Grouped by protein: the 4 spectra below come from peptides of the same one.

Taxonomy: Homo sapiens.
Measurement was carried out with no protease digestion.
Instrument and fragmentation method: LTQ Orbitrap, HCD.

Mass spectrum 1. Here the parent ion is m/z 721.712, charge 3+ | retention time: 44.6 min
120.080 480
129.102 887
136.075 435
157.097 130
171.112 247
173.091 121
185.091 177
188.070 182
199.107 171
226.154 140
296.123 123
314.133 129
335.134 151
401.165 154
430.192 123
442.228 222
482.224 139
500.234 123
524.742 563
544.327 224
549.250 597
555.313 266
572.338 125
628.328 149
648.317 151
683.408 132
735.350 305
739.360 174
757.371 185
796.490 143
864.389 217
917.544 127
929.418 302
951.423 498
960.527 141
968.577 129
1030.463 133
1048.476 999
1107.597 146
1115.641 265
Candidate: TPKDIKLTAFPSESVKEGDT
Match probability: 99%
Peaks accounted for: imm. F = 120.080, int(PS-CO) = 157.097, a2 = 171.112, int(TA) = 173.091, int(PS) = 185.091, b2 = 199.107, int(PK) = 226.154, int(PSE-H2O) = 296.123, int(PSE) = 314.133, int(PSES) = 401.165, int(KEGD) = 430.192, b4 = 442.228, int(PSESV) = 500.234, y10²⁺ = 524.742, y5 = 549.250, b5 = 555.313, int(PSESVK) = 628.328, y6 = 648.317, b6 = 683.408, y7 = 735.350, b7 = 796.490, y8 = 864.389, y9 = 951.423, b9 = 968.577, y10-H2O = 1030.463, y10 = 1048.476, b10 = 1115.641

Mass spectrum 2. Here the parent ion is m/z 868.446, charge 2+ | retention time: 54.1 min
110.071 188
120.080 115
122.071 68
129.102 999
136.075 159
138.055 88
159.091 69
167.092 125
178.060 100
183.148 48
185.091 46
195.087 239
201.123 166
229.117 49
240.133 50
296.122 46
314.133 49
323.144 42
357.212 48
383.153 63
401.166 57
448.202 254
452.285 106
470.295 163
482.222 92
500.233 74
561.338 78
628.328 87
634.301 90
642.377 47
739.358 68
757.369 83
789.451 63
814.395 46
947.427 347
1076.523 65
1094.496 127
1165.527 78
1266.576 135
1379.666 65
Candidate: DIKLTAFPSESVKEGD
Match probability: 90%
Peaks accounted for: imm. F = 120.080, a2 = 201.123, b2 = 229.117, int(PSE-H2O) = 296.122, int(PSE) = 314.133, b3 = 357.212, int(PSES) = 401.166, y4 = 448.202, b4-H2O = 452.285, b4 = 470.295, int(PSESV) = 500.233, int(PSESVK) = 628.328, y6 = 634.301, b6 = 642.377, b7 = 789.451, y9 = 947.427, y10 = 1094.496, y11 = 1165.527, y12 = 1266.576, y13 = 1379.666

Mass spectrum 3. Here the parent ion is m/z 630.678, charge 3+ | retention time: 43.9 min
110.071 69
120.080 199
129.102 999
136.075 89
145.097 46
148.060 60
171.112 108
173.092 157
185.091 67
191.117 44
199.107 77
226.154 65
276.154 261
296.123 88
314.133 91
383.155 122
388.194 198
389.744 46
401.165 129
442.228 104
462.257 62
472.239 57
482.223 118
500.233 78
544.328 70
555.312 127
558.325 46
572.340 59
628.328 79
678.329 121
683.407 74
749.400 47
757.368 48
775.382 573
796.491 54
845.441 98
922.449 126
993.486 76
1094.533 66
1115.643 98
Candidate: TPKDIKLTAFPSESVKE
Match probability: 99%
Peaks accounted for: imm. F = 120.080, int(TA-CO) = 145.097, y1 = 148.060, a2 = 171.112, int(TA) = 173.092, int(PS) = 185.091, b2 = 199.107, int(PK) = 226.154, y2 = 276.154, int(PSE-H2O) = 296.123, int(PSE) = 314.133, y7²⁺ = 388.194, b7-H2O²⁺ = 389.744, int(PSES) = 401.165, b4 = 442.228, y4 = 462.257, int(PSESV) = 500.233, b5 = 555.312, b10²⁺ = 558.325, int(PSESVK) = 628.328, y6 = 678.329, b6 = 683.407, b14-H2O²⁺ = 749.400, y7-H2O = 757.368, y7 = 775.382, b7 = 796.491, y8 = 922.449, y9 = 993.486, y10 = 1094.533, b10 = 1115.643

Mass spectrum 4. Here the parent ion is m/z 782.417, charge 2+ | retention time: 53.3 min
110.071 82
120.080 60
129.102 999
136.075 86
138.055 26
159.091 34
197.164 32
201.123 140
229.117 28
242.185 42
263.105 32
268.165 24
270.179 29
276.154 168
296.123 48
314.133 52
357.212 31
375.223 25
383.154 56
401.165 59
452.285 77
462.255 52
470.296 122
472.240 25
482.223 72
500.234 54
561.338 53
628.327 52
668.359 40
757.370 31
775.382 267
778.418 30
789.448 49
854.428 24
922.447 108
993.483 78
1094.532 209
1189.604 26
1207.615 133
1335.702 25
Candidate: DIKLTAFPSESVKE
Match probability: 99%
Peaks accounted for: imm. F = 120.080, a2 = 201.123, b2 = 229.117, int(IK) = 242.185, y2 = 276.154, int(PSE-H2O) = 296.123, int(PSE) = 314.133, b3 = 357.212, y3 = 375.223, int(PSES) = 401.165, b4-H2O = 452.285, y4 = 462.255, b4 = 470.296, int(PSESV) = 500.234, int(PSESVK) = 628.327, y12²⁺ = 668.359, y7-H2O = 757.370, y7 = 775.382, b7 = 789.448, y8 = 922.447, y9 = 993.483, y10 = 1094.532, b11 = 1189.604, y11 = 1207.615, y12 = 1335.702

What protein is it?
Vascular cell adhesion protein 1 (VCAM1, P19320).

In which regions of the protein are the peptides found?
TPKDIKLTAFPSESVKE (599-615), TPKDIKLTAFPSESVKEGDT (599-618), DIKLTAFPSESVKE (602-615), DIKLTAFPSESVKEGD (602-617).

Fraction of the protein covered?
In residues: 20 of 739, or 3%.